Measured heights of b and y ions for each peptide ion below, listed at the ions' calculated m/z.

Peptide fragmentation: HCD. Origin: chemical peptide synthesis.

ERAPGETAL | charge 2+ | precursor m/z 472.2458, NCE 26
132.10:58.01 y(1)
203.14:42.99 y(2)
286.15:3.00 b(2)
304.19:8.00 y(3)
320.66:2.00 b(6)^2+
357.19:14.00 b(3)
371.18:32.01 b(7)^2+
406.70:29.00 b(8)^2+
433.23:1.00 y(4)
454.24:4.00 b(4)
511.26:9.00 b(5)
587.30:6.00 y(6)
640.30:52.98 b(6)
658.34:2.00 y(7)
741.35:85.99 b(7)
812.39:100.00 b(8)

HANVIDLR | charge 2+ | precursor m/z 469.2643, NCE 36
175.12:27.00 y(1)
209.10:38.99 b(2)
288.20:100.00 y(2)
323.15:6.00 b(3)
403.23:3.00 y(3)
422.21:7.00 b(4)
516.31:3.00 y(4)
615.38:3.00 y(5)
650.33:5.00 b(6)
729.43:20.00 y(6)
800.46:31.01 y(7)

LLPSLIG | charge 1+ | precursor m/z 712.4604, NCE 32
189.12:9.00 y(2)
227.18:28.00 b(2)
302.21:10.00 y(3)
324.23:2.00 b(3)
389.24:5.00 y(4)
411.26:93.99 b(4)
486.29:100.00 y(5)
524.34:34.01 b(5)
637.43:9.00 b(6)

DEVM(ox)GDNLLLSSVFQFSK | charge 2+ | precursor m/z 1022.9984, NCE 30
147.11:8.00 y(1)
234.14:26.00 y(2)
245.08:45.00 b(2)
344.15:37.99 b(3)
381.21:37.99 y(3)
491.18:18.01 b(4)
509.27:30.00 y(4)
548.20:7.00 b(5)
656.34:50.00 y(5)
663.23:11.00 b(6)
755.41:15.00 y(6)
777.27:6.00 b(7)
842.44:38.99 y(7)
851.43:6.00 y(15)^2+
890.36:38.99 b(8)
900.96:2.00 y(16)^2+
929.47:100.00 y(8)
1003.44:12.00 b(9)
1042.56:83.98 y(9)
1116.52:4.00 b(10)
1155.64:68.02 y(10)
1268.72:18.01 y(11)
1382.77:13.00 y(12)
1497.79:5.00 y(13)
1554.82:25.00 y(14)
1701.85:2.00 y(15)

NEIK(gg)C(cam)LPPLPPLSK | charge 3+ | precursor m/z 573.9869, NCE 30
147.11:7.00 y(1)
234.14:8.00 y(2)
244.09:30.00 b(2)
271.17:6.00 y(5)^2+
357.18:12.00 b(3)
376.24:10.00 y(7)^2+
380.18:1.00 b(5)^2+
424.77:100.00 y(8)^2+
436.72:4.00 b(6)^2+
444.28:6.00 y(4)
485.24:3.00 b(7)^2+
533.77:2.00 b(8)^2+
541.33:96.00 y(5)
599.31:3.00 b(4)
654.42:7.00 y(6)
682.39:4.00 y(11)^2+
738.93:3.00 y(12)^2+
751.47:70.02 y(7)
759.35:9.00 b(5)
848.52:75.00 y(8)
872.43:20.00 b(6)
1121.64:2.00 y(10)

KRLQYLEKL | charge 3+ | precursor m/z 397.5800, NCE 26
132.10:100.00 y(1)
199.65:15.14 b(3)^2+
260.20:51.52 y(2)
345.21:10.60 b(5)^2+
389.24:53.03 y(3)
401.75:12.12 b(6)^2+
466.27:27.27 b(7)^2+
502.32:60.58 y(4)
526.35:19.69 b(4)
530.32:33.32 b(8)^2+
531.82:39.39 y(8)^2+
665.39:45.45 y(5)
689.41:15.14 b(5)
802.49:30.29 b(6)
931.54:59.06 b(7)

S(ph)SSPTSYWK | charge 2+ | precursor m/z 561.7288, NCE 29
147.11:23.00 y(1)
255.04:15.00 b(2)
333.19:18.01 y(2)
342.07:8.00 b(3)
391.20:37.01 y(6)^2+
434.71:2.00 y(7)^2+
496.26:10.00 y(3)
583.29:15.00 y(4)
684.34:21.00 y(5)
781.39:100.00 y(6)
868.42:10.00 y(7)

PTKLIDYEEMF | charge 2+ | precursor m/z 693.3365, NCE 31
166.09:85.99 y(1)
199.11:10.00 b(2)
297.13:77.00 y(2)
327.20:31.01 b(3)
416.23:7.00 b(7)^2+
426.17:3.00 y(3)
440.29:30.00 b(4)
480.76:18.01 b(8)^2+
545.28:83.01 b(9)^2+
553.37:33.01 b(5)
555.21:3.00 y(4)
610.80:13.00 b(10)^2+
668.40:28.00 b(6)
831.46:18.99 b(7)
960.50:34.01 b(8)
1089.55:100.00 b(9)
1187.57:7.00 y(9)
1220.59:23.00 b(10)
1288.61:4.00 y(10)

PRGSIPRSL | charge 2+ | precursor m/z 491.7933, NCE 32
132.10:60.01 y(1)
219.13:27.00 y(2)
254.16:36.01 b(2)
304.68:6.00 b(6)^2+
382.73:50.00 b(7)^2+
426.25:20.00 b(8)^2+
443.27:17.00 y(8)^2+
472.29:27.00 y(4)
511.30:64.99 b(5)
585.37:7.00 y(5)
672.40:10.00 y(6)
729.43:100.00 y(7)

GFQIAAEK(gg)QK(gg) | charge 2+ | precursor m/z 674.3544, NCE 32
205.10:41.99 b(2)
261.16:30.00 y(1)
333.16:100.00 b(3)
389.21:35.01 y(2)
416.22:2.00 y(5)^2+
446.24:15.00 b(4)
451.74:1.00 y(6)^2+
588.31:6.00 b(6)
631.35:43.99 y(3)
760.39:18.99 y(4)
831.43:45.00 y(5)
902.47:74.02 y(6)
959.49:2.00 b(8)
1015.55:32.01 y(7)
1087.55:2.00 b(9)
1143.61:2.00 y(8)

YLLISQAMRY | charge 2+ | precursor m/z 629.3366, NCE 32
182.08:12.00 y(1)
277.15:77.00 b(2)
338.18:7.00 y(2)
390.24:23.00 b(3)
469.22:9.00 y(3)
503.32:5.00 b(4)
540.26:10.00 y(4)
668.32:100.00 y(5)
755.35:100.00 y(6)
868.43:66.99 y(7)
981.52:81.01 y(8)
1094.60:9.00 y(9)

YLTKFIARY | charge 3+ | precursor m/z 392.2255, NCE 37
277.15:4.08 b(2)
338.18:6.12 y(2)
399.24:4.08 y(6)^2+
409.22:38.77 y(3)
506.30:30.62 y(8)^2+
522.30:46.95 y(4)
669.37:100.00 y(5)
797.47:16.32 y(6)
898.51:6.12 y(7)

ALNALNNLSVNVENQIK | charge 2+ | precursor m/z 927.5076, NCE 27
147.11:8.00 y(1)
185.13:11.00 b(2)
260.20:9.00 y(2)
299.17:54.98 b(3)
370.21:75.00 b(4)
388.26:6.00 y(3)
483.29:21.00 b(5)
502.30:23.00 y(4)
597.34:9.00 b(6)
631.34:32.01 y(5)
711.38:11.00 b(7)
730.41:14.00 y(6)
742.91:3.00 y(13)^2+
778.43:2.00 y(14)^2+
824.46:18.99 b(8)
835.45:4.00 y(15)^2+
844.45:54.98 y(7)
911.49:2.00 b(9)
943.52:30.00 y(8)
1010.56:2.00 b(10)
1030.55:100.00 y(9)
1124.61:2.00 b(11)
1143.64:30.00 y(10)
1223.67:4.00 b(12)
1257.68:29.00 y(11)
1371.72:60.01 y(12)
1484.81:18.99 y(13)
1555.84:6.00 y(14)
1669.89:2.00 y(15)

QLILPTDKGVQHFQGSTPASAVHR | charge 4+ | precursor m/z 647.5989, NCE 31
175.12:26.32 y(1)
206.13:5.26 y(3)^2+
242.15:35.08 b(2)
285.16:8.77 y(5)^2+
312.18:14.04 y(2)
355.23:21.06 b(3)
369.21:73.68 y(7)^2+
411.25:21.06 y(3)
419.73:7.02 y(8)^2+
482.28:22.80 y(4)
491.76:7.02 y(10)^2+
555.79:7.02 y(11)^2+
569.32:71.92 y(5)
629.32:14.04 y(12)^2+
640.35:45.61 y(6)
675.01:5.26 y(19)^3+
697.85:5.26 y(13)^2+
707.36:64.89 y(20)^3+
726.38:8.77 b(21)^3+
737.41:100.00 y(7)
739.41:12.28 b(13)^2+
745.05:15.78 y(21)^3+
782.75:5.26 y(22)^3+
838.45:12.28 y(8)
839.92:10.53 y(16)^2+
903.97:12.28 y(17)^2+
925.48:7.02 y(9)
961.48:8.77 y(18)^2+
982.51:22.80 y(10)
1012.01:5.26 y(19)^2+
1060.54:15.78 y(20)^2+
1110.57:7.02 y(11)